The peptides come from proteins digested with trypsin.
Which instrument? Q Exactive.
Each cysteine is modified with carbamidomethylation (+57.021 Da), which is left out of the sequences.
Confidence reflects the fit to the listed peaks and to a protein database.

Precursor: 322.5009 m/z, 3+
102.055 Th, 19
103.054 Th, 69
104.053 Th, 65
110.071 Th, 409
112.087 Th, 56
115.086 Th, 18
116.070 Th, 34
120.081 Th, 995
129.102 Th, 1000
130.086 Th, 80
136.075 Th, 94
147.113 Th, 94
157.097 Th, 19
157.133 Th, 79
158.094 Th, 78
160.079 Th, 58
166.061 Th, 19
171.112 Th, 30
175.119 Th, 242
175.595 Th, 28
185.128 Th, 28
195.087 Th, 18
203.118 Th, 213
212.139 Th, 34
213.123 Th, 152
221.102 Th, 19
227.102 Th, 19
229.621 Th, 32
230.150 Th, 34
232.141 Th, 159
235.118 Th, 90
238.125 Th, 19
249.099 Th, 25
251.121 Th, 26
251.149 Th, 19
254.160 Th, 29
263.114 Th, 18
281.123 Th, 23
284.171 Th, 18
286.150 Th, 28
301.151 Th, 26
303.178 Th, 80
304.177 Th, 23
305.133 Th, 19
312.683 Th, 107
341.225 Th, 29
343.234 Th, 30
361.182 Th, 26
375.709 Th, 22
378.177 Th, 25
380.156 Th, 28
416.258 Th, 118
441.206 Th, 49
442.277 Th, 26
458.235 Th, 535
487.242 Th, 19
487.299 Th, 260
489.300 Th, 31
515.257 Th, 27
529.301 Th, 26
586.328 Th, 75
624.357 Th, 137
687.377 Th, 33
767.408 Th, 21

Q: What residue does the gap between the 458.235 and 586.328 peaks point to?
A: The two peaks differ by 128.093; this matches lysine (K), residue mass 128.095.

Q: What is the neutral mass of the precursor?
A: Applying (m/z − 1.00728) × 3 yields 964.481 Da.

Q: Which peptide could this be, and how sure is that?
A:
- FMTKPEGR | 0.99

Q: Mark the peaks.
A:
102.06  imm E
104.05  imm M
112.09  imm R-NH3
120.08  imm F
158.09  y1-NH3+
175.12  y1+
229.62  y4++
232.14  y2+
251.12  a2+
361.18  y3+
441.21  y4-NH3+
458.24  y4+
586.33  y5+
687.38  y6+